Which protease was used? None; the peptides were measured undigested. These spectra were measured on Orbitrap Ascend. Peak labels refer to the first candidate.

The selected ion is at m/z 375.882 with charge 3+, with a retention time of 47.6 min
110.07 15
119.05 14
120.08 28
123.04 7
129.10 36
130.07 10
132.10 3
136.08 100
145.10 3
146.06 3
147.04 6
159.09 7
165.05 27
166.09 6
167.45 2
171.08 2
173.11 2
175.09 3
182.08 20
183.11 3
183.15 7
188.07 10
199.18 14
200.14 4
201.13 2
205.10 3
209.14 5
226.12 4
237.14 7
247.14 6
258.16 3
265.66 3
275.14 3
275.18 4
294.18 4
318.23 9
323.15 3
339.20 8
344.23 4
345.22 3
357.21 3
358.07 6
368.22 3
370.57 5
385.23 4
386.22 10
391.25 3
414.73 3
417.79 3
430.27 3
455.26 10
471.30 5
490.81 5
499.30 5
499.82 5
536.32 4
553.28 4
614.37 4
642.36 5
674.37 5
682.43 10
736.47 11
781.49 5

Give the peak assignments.
182.08 → y1 +Y
344.23 → b3 +KSK
682.43 → b6 +PLQ
781.49 → b7 +V
391.25 → b7(2+)
339.20 → internal-PLQ
136.08 → immonium Y

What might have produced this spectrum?
* KSKPLQVYY: 0.95

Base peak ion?
That's immonium Y at m/z 136.08, in other words the immonium ion of tyrosine.

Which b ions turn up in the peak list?
b3, b6 and b7.

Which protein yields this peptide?
T-cell surface glycoprotein CD3 gamma chain (CD3G, P09693), residues 93 to 101.

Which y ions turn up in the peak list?
y1.